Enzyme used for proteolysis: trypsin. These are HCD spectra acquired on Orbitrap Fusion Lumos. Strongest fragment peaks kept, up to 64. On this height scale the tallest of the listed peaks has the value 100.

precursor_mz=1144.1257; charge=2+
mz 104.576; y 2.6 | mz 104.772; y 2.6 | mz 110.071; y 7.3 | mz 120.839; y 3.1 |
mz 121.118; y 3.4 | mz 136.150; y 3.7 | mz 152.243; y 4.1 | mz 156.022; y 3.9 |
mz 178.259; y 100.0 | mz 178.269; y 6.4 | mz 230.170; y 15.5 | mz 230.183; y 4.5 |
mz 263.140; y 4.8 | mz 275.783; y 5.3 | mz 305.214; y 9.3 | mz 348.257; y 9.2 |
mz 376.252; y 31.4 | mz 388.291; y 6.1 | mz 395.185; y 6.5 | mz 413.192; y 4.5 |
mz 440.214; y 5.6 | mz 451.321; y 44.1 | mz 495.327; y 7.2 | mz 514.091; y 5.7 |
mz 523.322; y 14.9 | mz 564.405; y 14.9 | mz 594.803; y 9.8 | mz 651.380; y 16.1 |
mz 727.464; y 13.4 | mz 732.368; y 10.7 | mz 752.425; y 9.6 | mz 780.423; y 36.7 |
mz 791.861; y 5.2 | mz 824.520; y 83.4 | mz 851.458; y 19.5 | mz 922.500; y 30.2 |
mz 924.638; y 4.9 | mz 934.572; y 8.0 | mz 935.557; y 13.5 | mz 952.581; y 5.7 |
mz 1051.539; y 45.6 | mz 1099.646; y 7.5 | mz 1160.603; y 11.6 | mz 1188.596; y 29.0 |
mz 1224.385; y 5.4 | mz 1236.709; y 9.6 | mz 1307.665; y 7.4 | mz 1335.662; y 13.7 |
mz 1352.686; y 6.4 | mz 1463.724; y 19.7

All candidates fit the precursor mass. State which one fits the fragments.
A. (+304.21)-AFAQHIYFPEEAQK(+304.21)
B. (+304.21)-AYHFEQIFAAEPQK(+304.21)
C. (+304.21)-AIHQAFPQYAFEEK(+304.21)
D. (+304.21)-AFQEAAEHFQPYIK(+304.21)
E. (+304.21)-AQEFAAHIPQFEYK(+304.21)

Result: D, (+304.21)-AFQEAAEHFQPYIK(+304.21).

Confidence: firm, 99%
Identified fragments: 451.321 y1, 564.405 y2, 727.464 y3, 824.520 y4, 952.581 y5, 1099.646 y6, 1236.709 y7, 376.252 b1, 523.322 b2, 651.380 b3, 780.423 b4, 851.458 b5, 922.500 b6, 1051.539 b7, 1188.596 b8, 594.803 b8++, 1335.662 b9, 1463.724 b10, 732.368 b10++, 935.557 y5-NH3, 348.257 a1, 495.327 a2, 752.425 a4, 1160.603 a8, 1307.665 a9, 413.192 HFQ internal, 110.071 imm(H), 305.214 intact tag